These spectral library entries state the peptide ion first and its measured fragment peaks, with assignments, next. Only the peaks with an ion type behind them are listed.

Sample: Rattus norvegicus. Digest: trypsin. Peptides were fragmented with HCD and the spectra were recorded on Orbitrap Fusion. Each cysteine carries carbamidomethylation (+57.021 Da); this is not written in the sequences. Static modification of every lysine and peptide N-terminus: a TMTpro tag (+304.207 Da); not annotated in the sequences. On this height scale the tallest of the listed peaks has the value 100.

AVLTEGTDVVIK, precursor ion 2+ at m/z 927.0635
305.214	63	cleaved tag
348.256	16	a1+
376.252	68	b1+
447.325	63	a2+
451.320	100	y1+
475.320	63	b2+
564.404	40	y2+
588.404	39	b3+
663.472	29	y3+
689.451	14	b4+
762.540	18	y4+
818.493	17	b5+
1035.636	18	y7+
1091.590	32	b8+
1190.657	21	b9+
1289.726	15	b10+
Confidence in the match: 0.99